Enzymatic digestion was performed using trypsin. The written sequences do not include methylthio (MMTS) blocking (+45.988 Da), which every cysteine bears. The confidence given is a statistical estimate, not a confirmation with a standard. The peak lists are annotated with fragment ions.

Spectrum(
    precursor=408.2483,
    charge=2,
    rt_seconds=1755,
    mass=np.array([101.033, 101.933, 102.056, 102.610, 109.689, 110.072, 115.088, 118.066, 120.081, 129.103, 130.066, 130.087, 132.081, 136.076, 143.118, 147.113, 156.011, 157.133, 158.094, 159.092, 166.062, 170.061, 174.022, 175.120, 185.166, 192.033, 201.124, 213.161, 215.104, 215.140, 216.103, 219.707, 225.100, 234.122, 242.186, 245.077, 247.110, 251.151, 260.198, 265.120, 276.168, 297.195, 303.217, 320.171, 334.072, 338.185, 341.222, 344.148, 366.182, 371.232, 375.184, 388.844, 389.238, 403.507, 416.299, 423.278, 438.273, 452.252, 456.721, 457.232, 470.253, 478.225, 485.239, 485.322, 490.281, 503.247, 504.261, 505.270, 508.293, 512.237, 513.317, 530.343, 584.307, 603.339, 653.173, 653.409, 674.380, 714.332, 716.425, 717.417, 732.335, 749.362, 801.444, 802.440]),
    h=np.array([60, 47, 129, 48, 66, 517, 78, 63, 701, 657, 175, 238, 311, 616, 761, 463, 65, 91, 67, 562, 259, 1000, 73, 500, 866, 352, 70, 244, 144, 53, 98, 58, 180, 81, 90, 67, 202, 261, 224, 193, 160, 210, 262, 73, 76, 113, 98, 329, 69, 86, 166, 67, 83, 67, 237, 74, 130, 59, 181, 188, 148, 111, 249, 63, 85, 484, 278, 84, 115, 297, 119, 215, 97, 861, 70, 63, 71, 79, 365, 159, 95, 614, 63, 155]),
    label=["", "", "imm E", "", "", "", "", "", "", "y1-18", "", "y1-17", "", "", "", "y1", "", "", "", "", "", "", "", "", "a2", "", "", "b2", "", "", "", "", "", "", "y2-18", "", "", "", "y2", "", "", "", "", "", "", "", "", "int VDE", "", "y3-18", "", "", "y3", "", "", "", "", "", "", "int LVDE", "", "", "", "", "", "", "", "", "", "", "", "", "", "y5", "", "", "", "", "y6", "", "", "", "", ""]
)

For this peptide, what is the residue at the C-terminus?
K, lysine.

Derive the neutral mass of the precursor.
814.482 Da, the result of (m/z minus 1.00728) times 2.

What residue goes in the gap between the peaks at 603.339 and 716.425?
The residue matching the gap of 113.086 is leucine or isoleucine (L/I), residue mass 113.084.

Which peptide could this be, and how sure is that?
VLVDEIK
Estimated confidence: 99%
Not ruled out: none